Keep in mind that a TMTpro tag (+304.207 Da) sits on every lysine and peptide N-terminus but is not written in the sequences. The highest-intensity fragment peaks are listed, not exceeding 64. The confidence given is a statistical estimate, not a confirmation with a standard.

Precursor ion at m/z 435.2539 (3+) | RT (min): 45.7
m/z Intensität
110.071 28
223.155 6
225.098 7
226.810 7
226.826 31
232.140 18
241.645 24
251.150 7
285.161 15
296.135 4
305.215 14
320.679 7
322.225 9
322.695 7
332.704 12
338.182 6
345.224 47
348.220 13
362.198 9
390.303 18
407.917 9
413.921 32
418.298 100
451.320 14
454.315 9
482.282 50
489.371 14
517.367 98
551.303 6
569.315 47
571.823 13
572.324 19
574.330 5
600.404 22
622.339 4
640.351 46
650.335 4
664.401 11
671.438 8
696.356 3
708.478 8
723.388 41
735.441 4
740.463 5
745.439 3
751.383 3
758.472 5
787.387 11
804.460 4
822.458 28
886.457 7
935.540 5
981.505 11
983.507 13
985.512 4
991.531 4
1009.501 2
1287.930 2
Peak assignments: 110.071: H immonium; 223.155: internal-HL-CO; 225.098: internal-SH; 232.140: y2; 241.645: y4^2; 251.150: internal-HL; 285.161: y5^2; 296.135: internal-ASH; 305.215: cleaved tag; 320.679: y6^2; 338.182: internal-SHL; 345.224: y3; 390.303: a1; 413.921: precursor-CH4SO^3; 418.298: b1; 482.282: y4; 489.371: a2; 517.367: b2; 551.303: y5-H2O; 569.315: y5; 600.404: b3-CH4SO; 622.339: y6-H2O; 640.351: y6; 664.401: b3; 671.438: b4-CH4SO; 723.388: y7-CH4SO; 735.441: b4; 758.472: b5-CH4SO; 787.387: y7; 804.460: b5-H2O; 822.458: y8-CH4SO; 886.457: y8
Interpretation: LVM(+15.99)ASHLGR
How sure: low
Not ruled out: IVM(+15.99)ASHLGR [low]
Precursor neutral mass: 1302.740 Da

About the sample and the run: Digestion was done with trypsin. The mass spectrometer used for acquisition was Orbitrap Fusion Lumos.